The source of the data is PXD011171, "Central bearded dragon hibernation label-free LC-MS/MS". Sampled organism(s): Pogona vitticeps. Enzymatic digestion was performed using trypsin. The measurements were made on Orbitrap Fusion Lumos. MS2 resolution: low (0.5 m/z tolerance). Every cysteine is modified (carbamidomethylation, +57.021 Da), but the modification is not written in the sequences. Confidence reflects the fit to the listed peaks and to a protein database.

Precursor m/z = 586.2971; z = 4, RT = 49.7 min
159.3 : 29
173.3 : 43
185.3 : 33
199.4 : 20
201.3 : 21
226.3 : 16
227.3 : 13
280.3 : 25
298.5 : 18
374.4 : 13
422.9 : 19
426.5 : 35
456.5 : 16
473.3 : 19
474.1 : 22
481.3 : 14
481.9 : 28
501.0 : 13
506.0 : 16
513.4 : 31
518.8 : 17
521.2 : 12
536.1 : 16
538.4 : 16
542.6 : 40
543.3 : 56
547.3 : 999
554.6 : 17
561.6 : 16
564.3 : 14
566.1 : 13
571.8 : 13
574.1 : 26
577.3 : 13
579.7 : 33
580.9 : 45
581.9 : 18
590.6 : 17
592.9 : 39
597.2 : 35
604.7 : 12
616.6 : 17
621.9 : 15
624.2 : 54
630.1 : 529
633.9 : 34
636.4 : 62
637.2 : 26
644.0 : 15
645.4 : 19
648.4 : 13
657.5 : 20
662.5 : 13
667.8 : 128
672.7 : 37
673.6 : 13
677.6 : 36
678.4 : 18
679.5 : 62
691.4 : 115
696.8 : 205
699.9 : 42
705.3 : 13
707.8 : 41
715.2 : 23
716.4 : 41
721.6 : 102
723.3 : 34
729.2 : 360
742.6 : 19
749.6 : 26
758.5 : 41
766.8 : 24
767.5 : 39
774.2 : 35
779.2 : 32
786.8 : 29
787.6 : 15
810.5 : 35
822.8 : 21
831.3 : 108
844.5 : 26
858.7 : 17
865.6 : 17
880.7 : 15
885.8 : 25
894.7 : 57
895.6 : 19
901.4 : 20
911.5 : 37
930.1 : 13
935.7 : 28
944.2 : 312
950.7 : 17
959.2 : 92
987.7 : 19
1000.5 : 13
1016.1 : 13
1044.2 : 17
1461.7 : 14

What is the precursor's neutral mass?
Applying (m/z − 1.00728) × 4 yields 2341.159 Da.

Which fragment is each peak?
ion	m/z
y_7	911.5
y_9++	592.9
y_13++	831.3
y_15++	944.2
y_15+++	630.1
y_16+++	667.8
y_17+++	696.8
y_18+++	729.2
b_11++	579.7
b_13++	716.4
b_17++	959.2

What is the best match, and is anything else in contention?
  SAPSIPKENFSCLTRLDHNR | 0.99

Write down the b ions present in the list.
b11, b13 and b17.

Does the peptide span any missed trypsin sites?
2; cleavage was missed after K7 and R15.

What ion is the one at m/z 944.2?
The signal at m/z 944.2 is annotated y_15++: the last 15 residues (PKENFSCLTRLDHNR), charge 2+.

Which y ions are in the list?
y7, y9, y13, y15, y16, y17 and y18.